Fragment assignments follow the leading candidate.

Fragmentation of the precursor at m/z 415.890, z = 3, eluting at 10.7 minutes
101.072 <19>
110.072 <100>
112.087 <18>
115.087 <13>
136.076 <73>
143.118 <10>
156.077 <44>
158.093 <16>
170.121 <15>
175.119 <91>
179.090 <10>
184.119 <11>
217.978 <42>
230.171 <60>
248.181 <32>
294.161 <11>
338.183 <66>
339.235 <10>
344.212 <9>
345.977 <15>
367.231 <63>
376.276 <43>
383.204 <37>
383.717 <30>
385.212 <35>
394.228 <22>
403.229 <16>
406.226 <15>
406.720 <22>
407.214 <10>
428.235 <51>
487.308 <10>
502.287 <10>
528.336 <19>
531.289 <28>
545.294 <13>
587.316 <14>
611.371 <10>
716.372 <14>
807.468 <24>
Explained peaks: 101.072 -> immonium Q | 110.072 -> immonium H | 112.087 -> immonium R-NH3 | 136.076 -> immonium Y | 158.093 -> y1-NH3 | 175.119 -> y1 | 184.119 -> b1++ | 230.171 -> intact tag | 294.161 -> b3++ | 339.235 -> a1 | 367.231 -> b1 | 403.229 -> y3 | 531.289 -> y4 | 587.316 -> b3 | 716.372 -> y6
Proposed peptide: [TMT6plex]-HYGQQIDR
Estimated probability: 0.99
Close rivals: none close
Mods: a TMT 6/10/11-plex tag on the N-terminus | Bond coverage: 6 of 7 | From protein: Zinc phosphodiesterase ELAC protein 2 (Elac2, Q8CGS5) | Location: 526-533 | Measured neutral mass: 1244.648 Da | Order taken from the database: I6-D7

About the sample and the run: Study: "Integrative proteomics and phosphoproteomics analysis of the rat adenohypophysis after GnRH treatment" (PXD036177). The sample comes from Rattus norvegicus. Sample conditions: material: adenohypophysis; multiplexed conditions: negative control and GnRH (gonadorelin) treated. The protein sample was treated with trypsin for digestion. Mass spectrometer Q Exactive HF, fragmentation HCD.